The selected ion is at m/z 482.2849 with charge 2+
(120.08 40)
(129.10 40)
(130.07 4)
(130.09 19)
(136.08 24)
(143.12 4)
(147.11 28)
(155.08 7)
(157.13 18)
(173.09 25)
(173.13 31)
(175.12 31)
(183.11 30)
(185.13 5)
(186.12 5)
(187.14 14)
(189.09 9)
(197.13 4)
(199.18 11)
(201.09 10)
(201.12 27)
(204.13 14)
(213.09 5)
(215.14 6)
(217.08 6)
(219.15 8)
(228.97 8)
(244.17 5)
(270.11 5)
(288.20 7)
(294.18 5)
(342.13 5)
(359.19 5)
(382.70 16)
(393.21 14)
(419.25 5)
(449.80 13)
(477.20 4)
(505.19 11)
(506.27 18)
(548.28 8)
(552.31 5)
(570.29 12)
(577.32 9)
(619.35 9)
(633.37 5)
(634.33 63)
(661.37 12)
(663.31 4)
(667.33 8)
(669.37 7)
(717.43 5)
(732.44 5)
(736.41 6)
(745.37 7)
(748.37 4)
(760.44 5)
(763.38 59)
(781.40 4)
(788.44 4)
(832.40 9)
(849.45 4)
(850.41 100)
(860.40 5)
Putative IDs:
1. KTFNGIVGK (0.90)
Formula: C44H74N12O12
Share of listed intensity explained: 21%
Cleavages seen: 5 of 8
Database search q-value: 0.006
Precursor neutral mass: 962.555 Da
Peaks accounted for:
(120.08 40) immonium F
(129.10 40) y1-H2O
(130.07 4) none
(130.09 19) y1-NH3
(136.08 24) none
(143.12 4) none
(147.11 28) y1
(155.08 7) none
(157.13 18) none
(173.09 25) none
(173.13 31) none
(175.12 31) none
(183.11 30) none
(185.13 5) none
(186.12 5) y2-H2O
(187.14 14) none
(189.09 9) none
(197.13 4) none
(199.18 11) none
(201.09 10) none
(201.12 27) none
(204.13 14) y2
(213.09 5) none
(215.14 6) none
(217.08 6) none
(219.15 8) none
(228.97 8) none
(244.17 5) none
(270.11 5) none
(288.20 7) none
(294.18 5) y6++
(342.13 5) none
(359.19 5) y7-NH3++
(382.70 16) none
(393.21 14) none
(419.25 5) none
(449.80 13) none
(477.20 4) none
(505.19 11) none
(506.27 18) none
(548.28 8) b5
(552.31 5) none
(570.29 12) none
(577.32 9) none
(619.35 9) none
(633.37 5) a6
(634.33 63) none
(661.37 12) b6
(663.31 4) none
(667.33 8) none
(669.37 7) none
(717.43 5) none
(732.44 5) a7
(736.41 6) none
(745.37 7) none
(748.37 4) none
(760.44 5) b7
(763.38 59) none
(781.40 4) none
(788.44 4) none
(832.40 9) none
(849.45 4) none
(850.41 100) none
(860.40 5) none
Probably co-isolated: ISEGASMIR (2+), giving y1 175.12, b2 201.12, y2 288.20, y3 419.25, y4 506.27, y5 577.32, y6 634.33, y7 763.38, y8 850.41

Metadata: The sample was digested using trypsin. Instrument and fragmentation method: Orbitrap Exploris 480, HCD.